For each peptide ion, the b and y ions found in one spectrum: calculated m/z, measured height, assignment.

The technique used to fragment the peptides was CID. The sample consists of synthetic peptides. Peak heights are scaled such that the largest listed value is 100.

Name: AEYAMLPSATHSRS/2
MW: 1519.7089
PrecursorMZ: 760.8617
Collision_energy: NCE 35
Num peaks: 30
262.151 1 y2
349.183 2 y3
364.150 4 b3
373.183 1 y7++
421.709 2 y8++
435.187 5 b4
478.251 2 y9++
486.242 3 y4
543.772 3 y10++
566.228 9 b5
579.290 3 y11++
587.290 5 y5
630.290 1 b12++
658.327 5 y6
660.822 15 y12++
679.312 15 b6
708.340 14 b13++
725.343 4 y13++
745.359 3 y7
776.365 1 b7
842.411 100 y8
863.397 1 b8
934.434 1 b9
955.496 21 y9
1035.482 1 b10
1086.536 8 y10
1157.573 2 y11
1172.541 2 b11
1259.573 1 b12
1320.636 1 y12

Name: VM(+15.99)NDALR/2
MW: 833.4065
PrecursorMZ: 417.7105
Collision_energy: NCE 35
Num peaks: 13
175.119 10 y1
247.111 18 b2
288.203 7 y2
294.659 1 y5++
359.240 13 y3
361.154 5 b3
368.176 22 y6++
474.267 8 y4
476.181 6 b4
547.218 3 b5
588.310 100 y5
660.302 4 b6
735.345 13 y6

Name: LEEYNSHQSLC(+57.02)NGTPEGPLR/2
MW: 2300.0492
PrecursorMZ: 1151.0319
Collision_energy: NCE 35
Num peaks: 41
372.177 1 b3
385.256 2 y3
442.277 41 y4
535.240 2 b4
550.761 1 y10++
571.320 2 y5
607.303 1 y11++
649.283 2 b5
668.373 100 y6
681.293 1 b11++
736.315 2 b6
738.315 1 b12++
766.825 1 b13++
769.420 9 y7
783.378 8 y14++
817.349 1 b14++
826.442 32 y8
873.374 26 b7
883.916 7 y16++
930.397 1 b16++
940.485 26 y9
965.447 23 y17++
1001.432 45 b8
1029.969 44 y18++
1088.464 17 b9
1094.490 2 y19++
1100.515 61 y10
1201.548 19 b10
1213.599 27 y11
1300.631 76 y12
1361.579 13 b11
1428.690 41 y13
1475.622 16 b12
1532.643 6 b13
1565.749 18 y14
1633.691 38 b14
1652.781 16 y15
1730.744 1 b15
1766.824 4 y16
1859.786 18 b16
1916.808 2 b17

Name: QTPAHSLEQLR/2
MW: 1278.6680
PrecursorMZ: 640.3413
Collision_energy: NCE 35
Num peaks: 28
230.114 6 b2
268.135 1 b5++
288.203 2 y2
311.651 1 b6++
327.166 4 b3
368.193 1 b7++
373.214 46 y6++
398.203 2 b4
416.262 12 y3
432.714 4 b8++
441.743 15 y7++
477.262 5 y8++
525.788 95 y9++
535.262 13 b5
545.304 9 y4
553.285 4 b10++
576.312 21 y10++
622.294 100 b6
658.388 12 y5
735.378 2 b7
745.420 24 y6
864.421 4 b8
882.479 10 y7
953.516 8 y8
992.480 2 b9
1050.569 46 y9
1105.564 3 b10
1151.617 2 y10